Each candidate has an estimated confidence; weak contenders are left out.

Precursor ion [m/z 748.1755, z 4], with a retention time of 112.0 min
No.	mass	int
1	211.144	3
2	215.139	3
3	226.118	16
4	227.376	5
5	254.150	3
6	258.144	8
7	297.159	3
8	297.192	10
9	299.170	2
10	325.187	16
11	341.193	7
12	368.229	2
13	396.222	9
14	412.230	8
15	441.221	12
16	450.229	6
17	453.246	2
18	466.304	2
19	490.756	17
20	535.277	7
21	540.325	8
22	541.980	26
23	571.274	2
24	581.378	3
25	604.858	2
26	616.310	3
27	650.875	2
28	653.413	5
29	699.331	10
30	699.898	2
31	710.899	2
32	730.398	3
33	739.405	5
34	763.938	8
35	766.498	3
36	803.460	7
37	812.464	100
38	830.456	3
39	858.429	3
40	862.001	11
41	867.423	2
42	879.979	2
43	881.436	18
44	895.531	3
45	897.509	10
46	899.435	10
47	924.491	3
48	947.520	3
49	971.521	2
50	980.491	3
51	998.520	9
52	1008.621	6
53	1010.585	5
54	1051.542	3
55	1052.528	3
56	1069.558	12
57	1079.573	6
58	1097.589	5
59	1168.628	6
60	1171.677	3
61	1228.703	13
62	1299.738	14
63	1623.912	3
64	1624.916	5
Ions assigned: y16 2+ 812.46 | y16 3+ 541.98 | internal-AVPG 325.19 | internal-PGA 226.12 | y12 1299.74 | y11 1228.70 | y17 2+ 862.00 | y18 2+ 897.51 | internal-PGAVA 396.22 | y5 540.33 | internal-GLS 258.14 | y4 412.23 | y15 2+ 763.94 | y16-H2O 2+ 803.46 | y3 341.19 | y9 1008.62 | b12-H2O 1079.57 | b12 1097.59 | y6 653.41 | y16 13C 1624.92 | y7 766.50 | y16 1623.91 | y8 895.53 | internal-VPG 254.15 | y10 1171.68 | y13 2+ 699.90 | internal-PGAVAG 453.25 | internal-GAVA 299.17 | internal-PGLSTD 571.27 | b5 466.30
Proposed sequence: VVPGLSTDGALSVAVPGAVAGYLELLKAHGK - confident
Mods: none
Elemental formula: C136H225N35O40
Precursor error: +2.7 ppm
Backbone bonds with an ion: 17 of 30
From protein: Glutathione hydrolase proenzyme (ggt, Q1DCI3)
Protein positions: 131-161
Protein's organism: Myxococcus xanthus
Precursor neutral mass: 2988.673 Da
Order not shown by the fragments: V1-L5, S6-S12, G17-A18, H29-K31

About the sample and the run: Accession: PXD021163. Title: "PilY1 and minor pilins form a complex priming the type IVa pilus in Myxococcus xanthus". The biological material was derived from Myxococcus xanthus DK 1622. Sample details: strain: DK1622 derivative. Peptides were generated by digestion with trypsin. The instrument in this experiment was Q Exactive.